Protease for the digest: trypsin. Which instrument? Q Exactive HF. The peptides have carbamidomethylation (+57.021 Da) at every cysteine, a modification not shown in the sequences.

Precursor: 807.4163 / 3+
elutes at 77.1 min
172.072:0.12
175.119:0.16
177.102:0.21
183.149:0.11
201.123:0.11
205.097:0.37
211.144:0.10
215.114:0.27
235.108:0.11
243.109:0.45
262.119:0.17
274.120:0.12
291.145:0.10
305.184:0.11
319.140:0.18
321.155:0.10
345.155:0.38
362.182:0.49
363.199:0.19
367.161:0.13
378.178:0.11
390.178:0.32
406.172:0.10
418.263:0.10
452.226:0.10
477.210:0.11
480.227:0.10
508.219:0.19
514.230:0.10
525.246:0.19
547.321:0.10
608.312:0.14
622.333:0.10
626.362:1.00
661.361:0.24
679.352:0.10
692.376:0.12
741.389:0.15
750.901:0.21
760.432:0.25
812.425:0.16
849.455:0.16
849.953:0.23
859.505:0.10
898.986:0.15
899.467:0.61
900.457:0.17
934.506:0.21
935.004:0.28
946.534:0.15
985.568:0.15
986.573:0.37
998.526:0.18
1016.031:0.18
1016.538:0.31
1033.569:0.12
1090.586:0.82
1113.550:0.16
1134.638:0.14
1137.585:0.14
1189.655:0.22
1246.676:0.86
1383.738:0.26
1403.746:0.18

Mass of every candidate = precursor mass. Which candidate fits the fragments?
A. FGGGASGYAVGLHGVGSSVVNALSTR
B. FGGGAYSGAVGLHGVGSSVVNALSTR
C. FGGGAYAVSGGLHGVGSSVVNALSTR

Answer C: FGGGAYAVSGGLHGVGSSVVNALSTR.

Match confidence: 0.99
Annotated peaks: int GGG = 172.072; y1 = 175.119; a2 = 177.102; int LS = 201.123; b2 = 205.097; int AY = 235.108; int GGGA = 243.109; b3 = 262.119; a4 = 291.145; b4 = 319.140; a5 = 362.182; y3 = 363.199; b5 = 390.178; y5 = 547.321; y6 = 661.361; y14²⁺ = 692.376; y7 = 760.432; y18²⁺ = 849.455; y18²⁺ isotope = 849.953; y8 = 859.505; y19²⁺ = 898.986; y20²⁺ = 934.506; y20²⁺ isotope = 935.004; y9 = 946.534; y21²⁺ = 1016.031; y10-NH3 = 1016.538; y10 = 1033.569; y11 = 1090.586; y12 = 1189.655; y13 = 1246.676; y14 = 1383.738